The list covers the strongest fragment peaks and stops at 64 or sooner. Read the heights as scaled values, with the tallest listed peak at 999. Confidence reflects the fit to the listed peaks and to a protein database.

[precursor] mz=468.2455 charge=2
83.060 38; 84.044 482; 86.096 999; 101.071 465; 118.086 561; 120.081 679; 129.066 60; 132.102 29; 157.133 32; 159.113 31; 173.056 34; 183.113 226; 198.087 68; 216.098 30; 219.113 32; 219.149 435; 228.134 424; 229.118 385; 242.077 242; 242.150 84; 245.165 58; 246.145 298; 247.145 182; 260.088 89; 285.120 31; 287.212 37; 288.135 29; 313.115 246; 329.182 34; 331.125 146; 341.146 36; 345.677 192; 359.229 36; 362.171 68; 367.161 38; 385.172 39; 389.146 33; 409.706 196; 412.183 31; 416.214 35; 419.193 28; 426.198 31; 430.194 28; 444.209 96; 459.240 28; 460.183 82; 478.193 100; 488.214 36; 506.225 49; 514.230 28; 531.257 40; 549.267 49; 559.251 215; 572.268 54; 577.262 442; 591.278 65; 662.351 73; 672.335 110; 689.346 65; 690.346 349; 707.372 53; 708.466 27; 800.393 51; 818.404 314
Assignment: FVDGSAIQV
Probability: 99%
Monoisotopic mass: 934.4760 Da
Backbone bonds with an ion: 7 of 8
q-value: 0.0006
Protein: SPATS2-like protein (SPATS2L, Q9NUQ6)
Position in protein: 47-55
Order taken from the database: F1-V2
Ion assignments:
- 84.044: immonium Q-NH3
- 86.096: immonium L/I
- 101.071: immonium Q
- 118.086: y1
- 120.081: immonium F
- 173.056: internal-DG
- 198.087: internal-GSA-H2O
- 216.098: internal-GSA
- 219.149: a2
- 228.134: y2-H2O
- 229.118: y2-NH3
- 242.077: internal-DGS-H2O
- 242.150: internal-IQ
- 246.145: y2
- 247.145: b2
- 260.088: internal-DGS
- 329.182: internal-GSAI
- 331.125: internal-DGSA
- 359.229: y3
- 362.171: b3
- 419.193: b4
- 459.240: precursor-H2O²⁺
- 488.214: b5-H2O
- 506.225: b5
- 549.267: a6
- 559.251: b6-H2O
- 577.262: b6
- 662.351: a7
- 672.335: b7-H2O
- 689.346: y7
- 690.346: b7
- 800.393: b8-H2O
- 818.404: b8

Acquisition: Taxon: Homo sapiens. The sample: run type: fraction series; strain: SK-N-MC expressing HLA-A*02:01; material: cells; health: Ewing sarcoma; treatment: interferon gamma; dose: 100 IU/mL; time: 24 h; extract: HLA class I peptides (bb7.2 immunoprecipitation); fraction: 8. The workflow contained no protease digestion step. Instrument and fragmentation method: Orbitrap Fusion, HCD.